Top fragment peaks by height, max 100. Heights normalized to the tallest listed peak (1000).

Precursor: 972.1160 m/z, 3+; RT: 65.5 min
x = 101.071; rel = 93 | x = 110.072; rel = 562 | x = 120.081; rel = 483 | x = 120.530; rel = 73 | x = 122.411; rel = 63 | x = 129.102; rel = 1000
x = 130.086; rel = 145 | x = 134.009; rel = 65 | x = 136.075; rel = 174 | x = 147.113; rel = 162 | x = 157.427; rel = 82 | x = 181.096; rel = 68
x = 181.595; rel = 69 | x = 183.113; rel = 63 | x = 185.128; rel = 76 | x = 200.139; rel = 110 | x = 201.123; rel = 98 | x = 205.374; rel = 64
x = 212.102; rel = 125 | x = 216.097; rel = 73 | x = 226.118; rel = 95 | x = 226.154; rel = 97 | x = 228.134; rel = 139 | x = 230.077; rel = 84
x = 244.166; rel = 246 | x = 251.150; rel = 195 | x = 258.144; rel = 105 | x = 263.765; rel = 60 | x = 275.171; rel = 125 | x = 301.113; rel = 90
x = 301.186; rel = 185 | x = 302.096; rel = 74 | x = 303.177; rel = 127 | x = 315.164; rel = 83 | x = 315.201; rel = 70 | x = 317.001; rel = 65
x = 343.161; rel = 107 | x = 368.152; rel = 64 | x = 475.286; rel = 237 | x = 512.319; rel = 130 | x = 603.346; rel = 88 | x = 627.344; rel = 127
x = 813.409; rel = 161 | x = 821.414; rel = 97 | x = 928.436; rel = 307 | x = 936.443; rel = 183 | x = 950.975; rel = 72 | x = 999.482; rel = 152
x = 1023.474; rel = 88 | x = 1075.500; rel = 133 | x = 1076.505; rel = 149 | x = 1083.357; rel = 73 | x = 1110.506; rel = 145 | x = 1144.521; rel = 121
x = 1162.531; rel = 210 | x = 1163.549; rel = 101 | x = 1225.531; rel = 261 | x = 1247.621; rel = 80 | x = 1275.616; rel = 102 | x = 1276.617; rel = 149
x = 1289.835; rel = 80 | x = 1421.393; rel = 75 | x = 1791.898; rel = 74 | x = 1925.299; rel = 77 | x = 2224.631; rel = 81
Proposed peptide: RLLEDGEDFSLNDALDSSN[+0.9840]SMQTVQK selected as M+1 (confidence 75%) / RLLEDGEDFSLN[+0.9840]DALDSSN[+0.9840]SMQTVQK (confidence 10%)
Either deamidation, or the instrument picked a heavier isotope.
Source protein: Keratin, type I cytoskeletal 18 (Krt18, P05784)
Residues: 375-400
Organism: Mus musculus
Observed mass: 2913.326 Da (M+1 peak)
Fragment annotation (first sequence):
| m/z | ion |
|---|---|
| 129.102 | y1-18 |
| 120.081 | imm F |
| 928.436 | b8 |
| 1225.531 | y11 |
| 475.286 | y4 |
| 1162.531 | b10 |
| 936.443 | y8 |
| 147.113 | y1 |
| 813.409 | b7 |
| 1276.617 | b11 13C |
| 1076.505 | b9 13C |
| 130.086 | y1-17 |
| 1110.506 | y10 |
| 1075.500 | b9 |
| 512.319 | b4 |
| 627.344 | b5 |
| 275.171 | y2 |
| 1144.521 | b10-18 |
| 343.161 | int. LND |
| 258.144 | y2-17 |
| 1275.616 | b11 |
| 821.414 | y7 |
| 101.071 | imm Q |
| 301.113 | int. NDA |
| 1023.474 | y9 |
| 603.346 | y5 |
| 315.164 | int. SLN |
| 1247.621 | a11 |
| 302.096 | int. EDG |

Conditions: In terms of species, the sample is from Mus musculus. Digested with trypsin. Data were collected with HCD fragmentation on Q Exactive HF.